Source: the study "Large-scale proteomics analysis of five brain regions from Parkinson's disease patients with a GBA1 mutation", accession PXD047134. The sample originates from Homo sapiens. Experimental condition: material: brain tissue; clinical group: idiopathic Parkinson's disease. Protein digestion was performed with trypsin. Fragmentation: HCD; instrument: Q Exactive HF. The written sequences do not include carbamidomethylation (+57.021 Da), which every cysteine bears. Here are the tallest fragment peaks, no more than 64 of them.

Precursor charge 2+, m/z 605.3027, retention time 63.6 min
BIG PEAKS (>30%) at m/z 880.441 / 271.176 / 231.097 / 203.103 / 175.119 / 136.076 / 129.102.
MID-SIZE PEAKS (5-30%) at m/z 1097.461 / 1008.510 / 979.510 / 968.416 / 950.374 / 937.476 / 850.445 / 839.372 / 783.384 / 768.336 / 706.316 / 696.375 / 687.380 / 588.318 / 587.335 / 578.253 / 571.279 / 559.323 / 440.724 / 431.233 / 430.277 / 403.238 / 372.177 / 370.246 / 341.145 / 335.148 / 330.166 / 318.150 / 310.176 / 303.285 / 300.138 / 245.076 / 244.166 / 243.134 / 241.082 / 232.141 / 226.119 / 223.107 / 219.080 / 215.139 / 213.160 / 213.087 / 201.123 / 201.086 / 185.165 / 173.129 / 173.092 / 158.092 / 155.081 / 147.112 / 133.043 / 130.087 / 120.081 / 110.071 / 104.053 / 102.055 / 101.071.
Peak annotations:
147.112,y1
310.176,y2
783.384,y7
880.441,y8
440.724,y8²⁺
979.510,y9
231.097,b2
330.166,b3
129.102,y1-H2O
130.087,y1-NH3
213.087,b2-H2O
203.103,a2
102.055,Imm-E
136.076,Imm-Y
Ranking:
* TEVPGSVTEYK (prob. 0.99)
Formula: C53H84N12O20 | Calculated monoisotopic mass: 1208.5925 Da | Matched intensity: 34% | Cleavages seen: 5 of 10 | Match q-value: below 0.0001 | Source protein: Mannose-6-phosphate isomerase (MPI, P34949) | Organism: Homo sapiens | Precursor neutral mass: 1208.591 Da | Order taken from the database: T1-E2, G5-E9